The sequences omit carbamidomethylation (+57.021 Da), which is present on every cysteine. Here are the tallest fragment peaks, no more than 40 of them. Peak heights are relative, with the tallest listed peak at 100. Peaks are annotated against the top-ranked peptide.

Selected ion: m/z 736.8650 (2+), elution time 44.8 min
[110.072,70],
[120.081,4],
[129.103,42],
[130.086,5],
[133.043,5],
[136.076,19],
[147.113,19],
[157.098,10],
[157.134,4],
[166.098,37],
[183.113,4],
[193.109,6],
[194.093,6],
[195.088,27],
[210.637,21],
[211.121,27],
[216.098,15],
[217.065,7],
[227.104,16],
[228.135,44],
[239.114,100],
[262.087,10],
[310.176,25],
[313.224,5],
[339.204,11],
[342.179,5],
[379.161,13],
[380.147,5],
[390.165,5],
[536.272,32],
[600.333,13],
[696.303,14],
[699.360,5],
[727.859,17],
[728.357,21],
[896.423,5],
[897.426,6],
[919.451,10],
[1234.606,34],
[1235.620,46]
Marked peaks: y_1 (147.113) | y_2 (310.176) | y_4 (536.272) | y_5 (696.303) | y_7 (896.423) | y_10 (1234.606) | b_2 (239.114) | y_1-18 (129.103) | y_1-17 (130.086) | b_8-18 (919.451) | a_2 (211.121) | precursor-18^2 (727.859) | precursor-17^2 (728.357) | int(QS) (216.098) | int(PE) (227.104) | int(PLQ) (339.204) | int(PEY) (390.165) | imm(H) (110.072) | imm(C(cam)) (133.043) | imm(Y) (136.076) | y_7 13C (897.426)
Matches:
#1 HTPLQSLCPEYK 99%
Modified residues: only the fixed ones | Monoisotopic mass: 1471.7129 Da | Error: +1.7 ppm | Explained intensity: 65% | Bonds covered: 6 of 11 | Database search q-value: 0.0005 | Protein's organism: Clostridioides difficile | Neutral mass: 1471.715 Da

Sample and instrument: Source organism: Clostridioides difficile 630. enzyme=trypsin. Spectra were acquired by HCD fragmentation; the instrument was Q Exactive HF.